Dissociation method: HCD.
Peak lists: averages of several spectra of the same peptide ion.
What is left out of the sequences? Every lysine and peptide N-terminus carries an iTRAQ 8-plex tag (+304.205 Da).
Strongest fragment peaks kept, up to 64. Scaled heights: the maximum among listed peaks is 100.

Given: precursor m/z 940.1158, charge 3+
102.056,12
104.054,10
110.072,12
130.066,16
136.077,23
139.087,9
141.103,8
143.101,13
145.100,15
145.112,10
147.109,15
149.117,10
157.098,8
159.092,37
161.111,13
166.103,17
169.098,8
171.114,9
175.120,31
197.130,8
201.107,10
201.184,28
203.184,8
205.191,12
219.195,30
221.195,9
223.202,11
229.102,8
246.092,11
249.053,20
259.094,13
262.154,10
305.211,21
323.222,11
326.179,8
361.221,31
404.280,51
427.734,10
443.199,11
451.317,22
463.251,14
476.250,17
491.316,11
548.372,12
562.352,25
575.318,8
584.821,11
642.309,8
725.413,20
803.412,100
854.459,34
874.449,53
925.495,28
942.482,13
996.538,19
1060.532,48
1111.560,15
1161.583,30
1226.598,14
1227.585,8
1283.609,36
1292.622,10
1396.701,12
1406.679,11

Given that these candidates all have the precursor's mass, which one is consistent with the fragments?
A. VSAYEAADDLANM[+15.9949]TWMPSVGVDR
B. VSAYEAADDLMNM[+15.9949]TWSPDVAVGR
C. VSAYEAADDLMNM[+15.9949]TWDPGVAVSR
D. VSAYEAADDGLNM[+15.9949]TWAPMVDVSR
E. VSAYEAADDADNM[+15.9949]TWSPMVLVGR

The answer is D, VSAYEAADDGLNM[+15.9949]TWAPMVDVSR. Matching b and y ions: 10 for A, 11 for B, 12 for C, 20 for D and 13 for E.

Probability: 0.99
Ions assigned: y1 175.120, y2 262.154, y3 361.221, y4 476.250, y5 575.318, y7 803.412, y8 874.449, y9 1060.532, y10 1161.583, b1 404.280, b2 491.316, b3 562.352, b4 725.413, b5 854.459, b6 925.495, b7 996.538, b8 1111.560, b9 1226.598, b10 1283.609, b11 1396.701, internal AP-CO 141.103, internal AP 169.098, internal GL 171.114, internal PM-CO 201.107, internal PM 229.102, internal PMVD 443.199, immonium E 102.056, immonium M 104.054, immonium Y 136.077, immonium W 159.092, intact tag 305.211, b9 M+1 1227.585